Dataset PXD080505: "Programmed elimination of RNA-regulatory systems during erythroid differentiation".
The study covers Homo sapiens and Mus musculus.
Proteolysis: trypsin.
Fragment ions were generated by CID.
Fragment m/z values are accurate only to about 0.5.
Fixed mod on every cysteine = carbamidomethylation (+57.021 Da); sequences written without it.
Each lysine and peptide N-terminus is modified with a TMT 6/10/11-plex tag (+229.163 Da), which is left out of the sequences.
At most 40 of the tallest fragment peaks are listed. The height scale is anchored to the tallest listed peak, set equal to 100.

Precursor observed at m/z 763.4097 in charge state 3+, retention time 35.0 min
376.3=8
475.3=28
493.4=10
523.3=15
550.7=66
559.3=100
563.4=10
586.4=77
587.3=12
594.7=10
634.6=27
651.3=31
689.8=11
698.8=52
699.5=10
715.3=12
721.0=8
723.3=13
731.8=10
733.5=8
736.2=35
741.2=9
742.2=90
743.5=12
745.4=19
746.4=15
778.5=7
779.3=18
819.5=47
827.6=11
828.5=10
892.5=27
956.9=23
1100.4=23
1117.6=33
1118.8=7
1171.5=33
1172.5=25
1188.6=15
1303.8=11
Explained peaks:
376.3	y1
523.3	y2
651.3	y3
779.3	y4
892.5	y5
1117.6	y7
559.3	y7^2+
1188.6	y8
1303.8	y9
731.8	y11^2+
493.4	b7^2+
1100.4	b8
550.7	b8^2+
1171.5	b9
586.4	b9^2+
634.6	b10^2+
698.8	b11^2+
819.5	b13^2+
956.9	b15^2+
689.8	b11-H2O^2+
1172.5	b9 13C
Proposed peptide: LM[Oxidation]ISHSADAPQIQQM[Oxidation]K
Match confidence: very strong, 98%
Mods: oxidation on M2 and oxidation on M15
Calculated mass: 2287.2070 Da
Mass error: +0.1 ppm
Cleavages seen: 10 of 15
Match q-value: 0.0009
Taxon: Mus musculus